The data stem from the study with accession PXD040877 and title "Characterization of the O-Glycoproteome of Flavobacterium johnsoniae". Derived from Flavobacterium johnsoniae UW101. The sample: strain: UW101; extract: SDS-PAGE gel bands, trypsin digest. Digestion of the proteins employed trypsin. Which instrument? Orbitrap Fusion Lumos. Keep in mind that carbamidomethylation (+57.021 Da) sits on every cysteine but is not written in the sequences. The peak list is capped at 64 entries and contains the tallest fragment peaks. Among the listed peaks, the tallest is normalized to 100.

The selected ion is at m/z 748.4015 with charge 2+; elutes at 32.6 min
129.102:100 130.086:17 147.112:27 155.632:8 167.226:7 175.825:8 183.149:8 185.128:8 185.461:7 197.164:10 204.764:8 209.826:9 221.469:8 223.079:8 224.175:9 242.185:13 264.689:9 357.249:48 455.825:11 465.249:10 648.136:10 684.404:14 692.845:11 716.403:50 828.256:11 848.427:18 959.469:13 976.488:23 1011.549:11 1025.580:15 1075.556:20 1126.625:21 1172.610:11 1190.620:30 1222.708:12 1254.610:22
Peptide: KLTLQNM[+15.9949]M[+15.9949]FPLK
Assignment confidence: 90%
Mass error: -3.6 ppm | Bond coverage: 3 of 11 | Protein: UDP-N-acetylglucosamine--N-acetylmuramyl-(pentapeptide) pyrophosphoryl-undecaprenol N-acetylglucosamine transferase (murG, A5FIY3) | Position in protein: 68-79 | Taxon: Flavobacterium johnsoniae | Neutral mass: 1494.788 Da | Order taken from the database: K1-L2, T3-F9, P10-L11
Peak annotations: 129.102: y1-H2O, 130.086: y1-NH3, 147.112: y1, 224.175: b2-H2O, 242.185: b2, 357.249: y3, 716.403: precursor-CH4SO(2+), 976.488: y8-CH4SO, 1075.556: b9-CH4SO, 1172.610: b10-CH4SO, 1190.620: y10-CH4SO, 1254.610: y10